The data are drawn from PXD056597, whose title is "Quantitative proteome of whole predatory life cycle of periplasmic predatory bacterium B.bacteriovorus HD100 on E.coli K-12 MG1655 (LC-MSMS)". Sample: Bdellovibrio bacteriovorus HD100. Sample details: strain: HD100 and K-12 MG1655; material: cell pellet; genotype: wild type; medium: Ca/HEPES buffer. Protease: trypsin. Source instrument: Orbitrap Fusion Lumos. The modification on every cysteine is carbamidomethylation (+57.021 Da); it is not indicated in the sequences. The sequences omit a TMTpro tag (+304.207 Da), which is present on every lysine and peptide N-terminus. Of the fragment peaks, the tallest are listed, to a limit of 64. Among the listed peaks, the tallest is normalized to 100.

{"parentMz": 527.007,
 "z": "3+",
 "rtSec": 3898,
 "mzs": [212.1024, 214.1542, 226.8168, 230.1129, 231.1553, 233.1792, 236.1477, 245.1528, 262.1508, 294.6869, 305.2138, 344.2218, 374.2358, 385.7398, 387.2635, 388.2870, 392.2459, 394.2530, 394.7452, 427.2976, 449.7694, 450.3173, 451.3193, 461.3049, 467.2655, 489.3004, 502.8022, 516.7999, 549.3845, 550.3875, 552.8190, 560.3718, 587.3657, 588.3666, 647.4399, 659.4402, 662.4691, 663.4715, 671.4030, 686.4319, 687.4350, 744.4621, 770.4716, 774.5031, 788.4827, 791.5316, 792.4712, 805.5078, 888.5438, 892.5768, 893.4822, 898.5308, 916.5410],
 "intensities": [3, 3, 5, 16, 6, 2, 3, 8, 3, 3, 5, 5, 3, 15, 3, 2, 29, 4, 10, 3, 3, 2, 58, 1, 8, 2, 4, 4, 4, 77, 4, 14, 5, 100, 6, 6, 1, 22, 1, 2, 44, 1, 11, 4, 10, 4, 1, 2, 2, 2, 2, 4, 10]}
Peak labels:
212.10 int TQ-18
230.11 int TQ
305.21 whole tag
392.25 b(1)
451.32 y(1)
461.30 a(2)
489.30 b(2)
550.39 y(2)
560.37 a(3)
588.37 b(3)
659.44 a(4)
663.47 y(3)
687.44 b(4)
770.47 b(5)-18
774.50 y(4)-17
788.48 b(5)
791.53 y(4)
888.54 a(6)
892.58 y(5)
898.53 b(6)-18
916.54 b(6)
First choice: SPVVTQIVK
Match confidence: 0.99
Other candidates: none
Chemical formula: C60[13C]14H129N13[15N]4O19
Monoisotopic mass: 1578.0002 Da
Share of listed intensity explained: 77%
Taxon: Bdellovibrio bacteriovorus